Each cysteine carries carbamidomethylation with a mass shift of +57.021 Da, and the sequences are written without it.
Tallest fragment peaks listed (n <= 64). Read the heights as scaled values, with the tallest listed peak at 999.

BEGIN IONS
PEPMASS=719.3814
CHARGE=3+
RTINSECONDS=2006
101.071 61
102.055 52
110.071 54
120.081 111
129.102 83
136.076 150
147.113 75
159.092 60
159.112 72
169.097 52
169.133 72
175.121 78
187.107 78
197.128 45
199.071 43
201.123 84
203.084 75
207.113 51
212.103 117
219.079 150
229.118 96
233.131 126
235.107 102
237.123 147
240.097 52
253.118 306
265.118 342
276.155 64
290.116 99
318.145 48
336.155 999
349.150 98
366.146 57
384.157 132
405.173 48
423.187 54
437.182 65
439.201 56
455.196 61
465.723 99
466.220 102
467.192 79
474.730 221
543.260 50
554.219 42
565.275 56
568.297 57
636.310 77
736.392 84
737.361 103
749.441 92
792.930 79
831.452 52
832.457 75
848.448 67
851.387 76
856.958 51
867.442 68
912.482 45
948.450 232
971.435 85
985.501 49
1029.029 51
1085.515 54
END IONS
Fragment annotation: y6 at 749.441; y12^2 at 736.392; y13^2 at 792.930; y1 at 175.121; b2 at 187.107; a2 at 159.112; y14-NH3^2 at 848.448; Q immonium at 101.071; H immonium at 110.071; E immonium at 102.055; b2-H2O at 169.097; y14^2 at 856.958; y17^2 at 1029.029; y16^2 at 985.501; y15-NH3^2 at 912.482
Match: VSEQQLNQLEHTPQHLVR
Certainty: very likely, 90%
Modifications: none | Molecular formula: C92H150N30O30 | Share of listed intensity explained: 15% | Backbone bonds with an ion: 7 of 17 | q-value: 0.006 | Precursor neutral mass: 2155.122 Da

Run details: Biological source: Arabidopsis thaliana. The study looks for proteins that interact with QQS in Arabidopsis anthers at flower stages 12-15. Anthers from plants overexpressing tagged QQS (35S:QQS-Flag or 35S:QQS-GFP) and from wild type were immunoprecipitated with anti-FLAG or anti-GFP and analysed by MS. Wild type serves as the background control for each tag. Sample conditions: material: anthers; time: flower stage 12-15; genotype: QQS overexpression (35S:QQS-Flag); extract: anti-FLAG immunoprecipitation. Protein digestion was performed with trypsin. Mass spectrometer LTQ, fragmentation HCD.